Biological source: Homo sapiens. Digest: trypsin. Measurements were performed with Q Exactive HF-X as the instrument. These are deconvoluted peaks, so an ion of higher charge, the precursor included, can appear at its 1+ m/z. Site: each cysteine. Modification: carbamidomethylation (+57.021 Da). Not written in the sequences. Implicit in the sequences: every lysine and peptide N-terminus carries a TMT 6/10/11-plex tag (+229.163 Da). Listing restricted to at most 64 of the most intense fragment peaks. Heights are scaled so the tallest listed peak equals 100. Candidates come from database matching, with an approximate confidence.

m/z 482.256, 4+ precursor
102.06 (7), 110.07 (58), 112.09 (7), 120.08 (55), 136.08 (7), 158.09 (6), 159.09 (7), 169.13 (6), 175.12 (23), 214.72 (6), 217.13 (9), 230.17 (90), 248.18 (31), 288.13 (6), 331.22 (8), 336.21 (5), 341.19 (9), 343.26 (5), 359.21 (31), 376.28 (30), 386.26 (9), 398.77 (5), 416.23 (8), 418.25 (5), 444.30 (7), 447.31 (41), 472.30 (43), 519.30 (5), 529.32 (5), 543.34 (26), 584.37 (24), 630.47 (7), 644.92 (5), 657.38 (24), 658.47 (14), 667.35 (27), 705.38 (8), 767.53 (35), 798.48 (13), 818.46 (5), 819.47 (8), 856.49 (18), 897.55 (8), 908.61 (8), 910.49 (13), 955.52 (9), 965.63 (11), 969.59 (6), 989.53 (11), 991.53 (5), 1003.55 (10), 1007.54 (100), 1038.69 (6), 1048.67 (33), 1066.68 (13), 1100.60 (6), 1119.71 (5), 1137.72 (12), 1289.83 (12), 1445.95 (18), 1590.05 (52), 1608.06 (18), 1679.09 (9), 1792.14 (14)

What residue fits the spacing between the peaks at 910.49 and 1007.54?
Here the gap is 97.05, a match for proline (P) with its residue mass of 97.05.

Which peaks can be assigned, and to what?
y1 = 175.12 | y4 = 416.23 | y7 = 667.35 | y9 = 910.49 | y10 = 1007.54 | b1 = 359.21 | b2 = 472.30 | b3 = 543.34 | b4 = 657.38 | y1-NH3 = 158.09 | y10-H2O = 989.53 | a1 = 331.22 | a2 = 444.30 | int(PSR) = 341.19 | imm(E) = 102.06 | imm(R-NH3) = 112.09 | imm(F) = 120.08 | intact tag = 230.17

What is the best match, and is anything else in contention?
ELANFDPSRPGPPSGR
ID confidence: near certain
Not ruled out: none close

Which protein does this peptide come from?
Lipolysis-stimulated lipoprotein receptor (LSR, Q86X29), residues 411 to 426.